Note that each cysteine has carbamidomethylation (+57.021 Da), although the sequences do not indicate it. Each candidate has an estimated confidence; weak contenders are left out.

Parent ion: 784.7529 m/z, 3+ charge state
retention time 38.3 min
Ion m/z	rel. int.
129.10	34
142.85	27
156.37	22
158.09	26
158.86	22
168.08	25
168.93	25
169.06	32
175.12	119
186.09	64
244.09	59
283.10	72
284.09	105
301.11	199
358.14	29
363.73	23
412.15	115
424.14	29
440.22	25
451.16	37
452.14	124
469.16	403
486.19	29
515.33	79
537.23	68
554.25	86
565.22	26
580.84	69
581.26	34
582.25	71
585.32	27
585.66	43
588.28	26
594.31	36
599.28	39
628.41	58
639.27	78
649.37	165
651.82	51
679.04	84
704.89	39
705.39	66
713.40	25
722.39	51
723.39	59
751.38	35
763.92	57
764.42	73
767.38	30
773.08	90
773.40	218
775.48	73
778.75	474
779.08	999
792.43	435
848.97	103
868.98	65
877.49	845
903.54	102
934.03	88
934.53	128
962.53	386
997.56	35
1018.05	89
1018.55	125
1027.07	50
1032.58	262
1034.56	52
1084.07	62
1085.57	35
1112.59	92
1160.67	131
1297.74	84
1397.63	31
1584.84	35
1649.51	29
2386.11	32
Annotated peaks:
175.12 → y1 +R
515.33 → y4 +QIV
628.41 → y5 +I
775.48 → y6 +F
903.54 → y7 +Q
1032.58 → y8 +E
1160.67 → y9 +K
580.84 → y9^2
1297.74 → y10 +H
649.37 → y10^2
713.40 → y11^2 +Q
763.92 → y12^2 +T
792.43 → y13^2 +G
848.97 → y14^2 +I
877.49 → y15^2 +G
934.03 → y16^2 +I
962.53 → y17^2 +G
1084.07 → y19^2 +DQ
1112.59 → y20^2 +G
186.09 → b2 +QG
301.11 → b3 +D
486.19 → b5 +QG
599.28 → b6 +I
704.89 → y11-NH3^2
868.98 → y15-NH3^2
1018.05 → y18-NH3^2
168.08 → b2-H2O
169.06 → b2-NH3
283.10 → b3-H2O
284.09 → b3-NH3
412.15 → b4-NH3
469.16 → b5-NH3
581.26 → b6-H2O
582.25 → b6-NH3
639.27 → b7-NH3
751.38 → b8-H2O
651.82 → b13-H2O^2
158.09 → a2
778.75 → p-H2O^3
779.08 → p-NH3^3
244.09 → int DQ
358.14 → int GDQG
705.39 → y11-NH3^2 M+1
764.42 → y12^2 M+1
934.53 → y16^2 M+1
Leading candidate: QGDQGIGIGTQHKEQFIQIVR - 0.99
Monoisotopic mass: 2351.2346 Da | Error: +1.0 ppm | Explained intensity: 80% | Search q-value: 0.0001

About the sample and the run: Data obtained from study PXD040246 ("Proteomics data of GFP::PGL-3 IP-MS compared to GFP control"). Sample species: Caenorhabditis elegans. Protein digestion was performed with trypsin. Fragmentation: HCD; instrument: Orbitrap Exploris 480.